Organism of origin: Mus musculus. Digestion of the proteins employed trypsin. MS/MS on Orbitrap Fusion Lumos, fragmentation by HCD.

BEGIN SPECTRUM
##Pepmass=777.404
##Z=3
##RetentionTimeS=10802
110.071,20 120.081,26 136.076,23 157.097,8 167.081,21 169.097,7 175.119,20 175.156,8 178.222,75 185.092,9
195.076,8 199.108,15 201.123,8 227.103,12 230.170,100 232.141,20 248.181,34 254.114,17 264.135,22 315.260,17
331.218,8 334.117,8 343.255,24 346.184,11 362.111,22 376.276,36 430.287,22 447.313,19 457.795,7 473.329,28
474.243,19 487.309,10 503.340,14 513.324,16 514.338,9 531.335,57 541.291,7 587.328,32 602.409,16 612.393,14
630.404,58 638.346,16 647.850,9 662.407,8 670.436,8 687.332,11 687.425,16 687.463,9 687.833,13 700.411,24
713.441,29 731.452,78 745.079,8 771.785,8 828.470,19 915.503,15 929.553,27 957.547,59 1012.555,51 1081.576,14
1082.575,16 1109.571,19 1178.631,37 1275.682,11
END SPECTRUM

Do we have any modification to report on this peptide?
Yes, namely a TMT 6/10/11-plex tag on the N-terminus and phosphorylation on S10.

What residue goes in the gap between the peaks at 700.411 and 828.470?
Measured gap 128.059 versus residue mass 128.059: a match to glutamine (Q).

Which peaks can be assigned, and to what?
175.12: y1
232.14: y2
346.18: y3
474.24: y4
587.33: y5
700.41: y6
828.47: y7
915.50: y8
1012.56: y9
687.33: y12++
343.26: b1
430.29: b2
531.34: b3
630.40: b4
731.45: b5
957.55: b7
1081.58: y10-H3PO4
541.29: y10-H3PO4++
1178.63: y11-H3PO4
1275.68: y12-H3PO4
638.35: y12-H3PO4++
513.32: b3-H2O
612.39: b4-H2O
713.44: b5-H2O
315.26: a1
503.34: a3
602.41: a4
929.55: a7
157.10: internal PS-CO
167.08: internal PS-H2O
185.09: internal PS
199.11: internal TP
201.12: internal TV
227.10: internal PE
362.11: internal PPS(ph)
230.17: cleaved tag
687.83: y12++ M+1
1082.58: y10-H3PO4 M+1

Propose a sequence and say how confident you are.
{"(tmt)-LSTVTPEPPS(ph)PSQLLQNGR": "near certain"}

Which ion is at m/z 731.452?
Peak at m/z 731.452, assigned b5: the first 5 residues (LSTVT), charge 1+.